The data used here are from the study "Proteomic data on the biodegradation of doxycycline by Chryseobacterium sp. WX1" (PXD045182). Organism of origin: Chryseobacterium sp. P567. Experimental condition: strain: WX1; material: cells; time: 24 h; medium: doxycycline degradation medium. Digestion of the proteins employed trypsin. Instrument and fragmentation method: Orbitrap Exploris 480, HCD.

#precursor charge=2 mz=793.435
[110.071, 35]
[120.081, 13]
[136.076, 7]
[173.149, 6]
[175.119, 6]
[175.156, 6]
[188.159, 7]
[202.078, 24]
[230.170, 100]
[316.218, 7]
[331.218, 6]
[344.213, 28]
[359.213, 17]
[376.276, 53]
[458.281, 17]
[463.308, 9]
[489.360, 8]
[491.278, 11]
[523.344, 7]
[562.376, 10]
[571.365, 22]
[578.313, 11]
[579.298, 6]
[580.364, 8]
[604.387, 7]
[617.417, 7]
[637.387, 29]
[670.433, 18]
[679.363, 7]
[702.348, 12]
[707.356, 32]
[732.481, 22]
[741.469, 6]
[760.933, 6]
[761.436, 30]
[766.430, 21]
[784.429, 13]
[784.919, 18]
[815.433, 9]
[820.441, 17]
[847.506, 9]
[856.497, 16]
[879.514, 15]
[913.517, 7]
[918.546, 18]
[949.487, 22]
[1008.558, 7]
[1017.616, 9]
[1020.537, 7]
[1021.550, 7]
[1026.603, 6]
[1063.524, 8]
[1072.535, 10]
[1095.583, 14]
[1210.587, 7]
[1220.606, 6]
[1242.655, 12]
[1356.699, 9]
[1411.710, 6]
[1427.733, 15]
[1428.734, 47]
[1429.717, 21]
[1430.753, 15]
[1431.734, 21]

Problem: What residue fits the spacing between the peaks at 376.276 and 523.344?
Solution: The spacing of 147.068 matches phenylalanine (F), whose residue mass is 147.068.

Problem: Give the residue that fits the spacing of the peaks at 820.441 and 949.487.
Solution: The step is 129.046; glutamate (E) has residue mass 129.043 and matches it.

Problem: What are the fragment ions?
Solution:
y1+ +K[TMT6plex]: 376.276
y2+ +F: 523.344
y3+ +G: 580.364
y4+ +G: 637.387
y5+ +E: 766.430
y6+ +I: 879.514
y7+ +E: 1008.558
y8+ +S: 1095.583
y9+ +F: 1242.655
b1+ +[TMT6plex]-N: 344.213
b2+ +F: 491.278
b3+ +S: 578.313
b4+ +E: 707.356
b5+ +I: 820.441
b6+ +E: 949.487
b8+ +GG: 1063.524
b9+ +F: 1210.587
a1+: 316.218
a4+: 679.363
parent-H2O++: 784.429
parent-NH3++: 784.919
imm F: 120.081
intact tag: 230.170

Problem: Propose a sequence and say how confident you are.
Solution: [TMT6plex]-NFSEIEGGFK[TMT6plex] 0.99

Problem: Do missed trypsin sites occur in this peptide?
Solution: None present.